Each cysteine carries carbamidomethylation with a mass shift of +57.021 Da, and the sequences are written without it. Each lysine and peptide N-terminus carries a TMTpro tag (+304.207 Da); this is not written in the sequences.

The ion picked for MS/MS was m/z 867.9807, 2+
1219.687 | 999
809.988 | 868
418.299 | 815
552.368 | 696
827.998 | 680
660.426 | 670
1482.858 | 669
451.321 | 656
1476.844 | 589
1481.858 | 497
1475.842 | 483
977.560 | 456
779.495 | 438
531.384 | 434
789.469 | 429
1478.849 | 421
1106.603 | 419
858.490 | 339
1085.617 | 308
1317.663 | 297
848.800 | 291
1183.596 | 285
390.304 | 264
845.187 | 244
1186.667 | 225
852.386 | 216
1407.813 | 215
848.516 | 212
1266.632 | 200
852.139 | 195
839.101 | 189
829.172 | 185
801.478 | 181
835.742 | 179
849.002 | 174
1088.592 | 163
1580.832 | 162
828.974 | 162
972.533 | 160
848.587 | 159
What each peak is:
1219.687 y8-H3PO4+
418.299 b1+
552.368 y2+
660.426 b3+
451.321 y1+
977.560 y6-H3PO4+
779.495 y4+
531.384 b2+
789.469 b4+
1106.603 y7-H3PO4+
858.490 b5-H3PO4+
1085.617 b7-H3PO4+
1317.663 y8+
1183.596 b7+
390.304 a1+
1186.667 b8-H3PO4+
848.516 y5-H3PO4+
1266.632 b8-H2O+
972.533 b6-H3PO4+
Assignment: ILEES(ph)NITK
Estimated probability: 0.99
Mods: phosphorylation on S5
Elemental formula: C61[13C]14H130N13[15N]4O26P
Calculated mass: 1733.9462 Da
Precursor mass error: +0.4 ppm
From protein: Inner membrane complex protein 1f, putative (PF3D7_1351700, A0A5K1K988)
Position in protein: 56-64
Precursor neutral mass: 1733.947 Da

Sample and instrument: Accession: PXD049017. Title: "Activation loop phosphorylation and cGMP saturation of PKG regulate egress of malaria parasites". The sample derives from Plasmodium falciparum 3D7. Saponin-lysed schizonts, urea extraction, LysC/trypsin digestion, TMTpro 18-plex labelling, SMOAC (TiO2 and Fe-NTA) phosphopeptide enrichment, high-pH reversed-phase fractionation; nanoLC on 50 cm EASY-Spray column, Orbitrap DDA with HCD MS2 and SPS MS3. Experimental condition: strain: 3D7; material: schizonts; treatment: compound 2 for 2 h then washout for 15 min; extract: phosphopeptides (SMOAC TiO2 and Fe-NTA), high pH reversed-phase fraction; tmt mix: PKG-GFP control, pkg T695A and pkg T695E lines (rapamycin treated), 3 biological x 2 technical replicates; fraction: 4. Protein cleavage by trypsin. The instrument in this experiment was Orbitrap Eclipse; ions were fragmented by CID.